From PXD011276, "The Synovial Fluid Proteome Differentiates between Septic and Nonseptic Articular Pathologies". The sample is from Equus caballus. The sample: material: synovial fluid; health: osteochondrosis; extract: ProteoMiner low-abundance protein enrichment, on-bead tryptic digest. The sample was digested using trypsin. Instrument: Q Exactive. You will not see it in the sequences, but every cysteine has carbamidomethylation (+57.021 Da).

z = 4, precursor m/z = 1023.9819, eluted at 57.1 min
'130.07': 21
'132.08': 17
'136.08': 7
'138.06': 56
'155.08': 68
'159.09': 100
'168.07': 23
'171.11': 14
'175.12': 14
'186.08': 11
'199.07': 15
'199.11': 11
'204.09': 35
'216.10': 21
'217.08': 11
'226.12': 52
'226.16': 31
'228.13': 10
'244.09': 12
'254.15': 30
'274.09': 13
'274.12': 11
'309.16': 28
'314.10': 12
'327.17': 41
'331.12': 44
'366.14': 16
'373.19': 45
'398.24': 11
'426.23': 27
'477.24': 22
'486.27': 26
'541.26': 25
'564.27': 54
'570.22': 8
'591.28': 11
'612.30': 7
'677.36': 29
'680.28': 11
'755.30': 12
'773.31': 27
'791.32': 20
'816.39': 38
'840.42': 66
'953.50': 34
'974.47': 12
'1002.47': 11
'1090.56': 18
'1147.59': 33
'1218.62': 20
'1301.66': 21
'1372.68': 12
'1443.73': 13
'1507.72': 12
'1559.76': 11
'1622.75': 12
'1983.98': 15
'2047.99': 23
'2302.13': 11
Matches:
  DTSSGGTGQPQFISQDWPGVPTQVDAAM[+15.9949]AGHIYISGSASR (strong, 90%)
Mods: oxidation on M28; Calculated mass: 4091.8919 Da; Intensity explained: 60%; Protein: Vitronectin (VTN, F6V881); Protein positions: 327-366; Protein's organism: Equus caballus
Assignments: 136.08: Y immonium; 159.09: W immonium; 175.12: y1; 199.07: b2-H2O; 216.10: GGT internal; 217.08: b2; 254.15: PGV internal; 309.16: PTQ-H2O internal; 327.17: PTQ internal; 331.12: SQD internal; 373.19: PQF internal; 426.23: VPTQ internal; 477.24: y5; 486.27: PQFI internal; 541.26: PTQVD internal; 564.27: y6; 612.30: PTQVDA internal; 677.36: y7; 773.31: b9-H2O; 791.32: b9; 840.42: y8; 953.50: y9; 1090.56: y10; 1147.59: y11; 1218.62: y12; 1301.66: y13-CH4SO; 1443.73: y15-CH4SO; 1507.72: y15; 1622.75: y16; 1983.98: y20-CH4SO; 2047.99: y20